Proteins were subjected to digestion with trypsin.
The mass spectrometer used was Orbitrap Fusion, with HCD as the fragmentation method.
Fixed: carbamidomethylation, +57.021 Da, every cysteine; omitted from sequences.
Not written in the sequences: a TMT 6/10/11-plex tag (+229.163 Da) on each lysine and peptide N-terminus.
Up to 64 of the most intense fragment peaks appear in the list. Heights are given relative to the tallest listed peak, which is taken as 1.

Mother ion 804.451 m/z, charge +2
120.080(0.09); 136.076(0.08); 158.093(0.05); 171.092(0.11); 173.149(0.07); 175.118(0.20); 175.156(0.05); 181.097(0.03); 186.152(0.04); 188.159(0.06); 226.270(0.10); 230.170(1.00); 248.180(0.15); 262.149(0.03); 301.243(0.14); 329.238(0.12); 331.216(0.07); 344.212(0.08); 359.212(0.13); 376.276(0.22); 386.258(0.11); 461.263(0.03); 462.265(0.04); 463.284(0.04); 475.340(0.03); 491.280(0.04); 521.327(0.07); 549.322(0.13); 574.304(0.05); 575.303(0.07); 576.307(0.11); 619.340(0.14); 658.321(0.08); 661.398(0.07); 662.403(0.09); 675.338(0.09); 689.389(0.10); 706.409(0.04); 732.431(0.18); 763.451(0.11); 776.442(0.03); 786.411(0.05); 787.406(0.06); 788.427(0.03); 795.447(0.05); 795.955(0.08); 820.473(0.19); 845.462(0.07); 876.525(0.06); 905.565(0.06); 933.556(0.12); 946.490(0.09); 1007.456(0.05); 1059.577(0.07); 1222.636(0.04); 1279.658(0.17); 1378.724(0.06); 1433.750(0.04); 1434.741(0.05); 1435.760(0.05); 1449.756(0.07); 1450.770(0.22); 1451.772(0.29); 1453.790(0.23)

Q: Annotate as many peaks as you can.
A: 175.118 y1 +R, 262.149 y2 +S, 675.338 y6, 788.427 y7 +L, 946.490 y9 +TG, 1059.577 y10 +L, 1222.636 y11 +Y, 1279.658 y12 +G, 329.238 b1 +V, 386.258 b2 +G, 549.322 b3 +Y, 662.403 b4 +L, 763.451 b5 +T, 820.473 b6 +G, 933.556 b7 +L, 158.093 y1-NH3, 301.243 a1, 521.327 a3, 905.565 a7, 795.447 precursor-H2O^2+, 136.076 imm(Y), 230.170 whole tag, 795.955 precursor-H2O^2+ M+1

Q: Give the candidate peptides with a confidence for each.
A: VGYLTGLPTTNSR (99%)

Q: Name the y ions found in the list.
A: y1, y2, y6, y7, y9, y10, y11 and y12.

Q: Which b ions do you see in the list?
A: b1, b2, b3, b4, b5, b6 and b7.

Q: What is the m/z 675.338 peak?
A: The peak at m/z 675.338 is assigned to y6, which represents the last 6 residues (PTTNSR), charge 1+.

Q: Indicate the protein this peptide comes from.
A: Ankyrin repeat and SAM domain-containing protein 1A (ANKS1A, Q92625), residues 566 to 578.